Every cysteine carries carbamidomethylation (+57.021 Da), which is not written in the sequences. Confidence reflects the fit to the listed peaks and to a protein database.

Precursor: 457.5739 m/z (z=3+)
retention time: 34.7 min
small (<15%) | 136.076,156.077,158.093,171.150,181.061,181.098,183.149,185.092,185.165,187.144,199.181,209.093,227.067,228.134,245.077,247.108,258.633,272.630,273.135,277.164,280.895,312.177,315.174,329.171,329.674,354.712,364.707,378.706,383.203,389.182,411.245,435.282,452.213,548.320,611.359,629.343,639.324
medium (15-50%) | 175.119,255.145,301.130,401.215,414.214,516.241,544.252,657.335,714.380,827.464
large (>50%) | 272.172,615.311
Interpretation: DKYHLVVDEPR - 99%
Formula: C61H95N17O19; Theoretical neutral mass: 1369.6990 Da; Protein's organism: Mus musculus; Measured neutral mass: 1369.700 Da
Peak labels:
- 136.076: Y immonium
- 158.093: y1-NH3
- 175.119: y1
- 227.067: int. DE-H2O
- 245.077: int. DE
- 255.145: y2-NH3
- 272.172: y2
- 272.630: b4^2+
- 273.135: int. YH-CO
- 301.130: int. YH
- 329.171: b5^2+
- 378.706: b6^2+
- 383.203: y3-H2O
- 389.182: b3-H2O
- 401.215: y3
- 414.214: int. YHL
- 516.241: y4
- 544.252: b4
- 615.311: y5
- 629.343: a5
- 639.324: b5-H2O
- 657.335: b5
- 714.380: y6
- 827.464: y7

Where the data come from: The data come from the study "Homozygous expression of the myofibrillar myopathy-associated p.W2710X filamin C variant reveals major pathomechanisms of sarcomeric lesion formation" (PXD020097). The sample material stems from Mus musculus. Sample conditions: material: soleus muscle fiber sarcoplasm, laser-microdissected; extract: tryptic digest. The peptides come from proteins digested with trypsin. The data come from Q Exactive.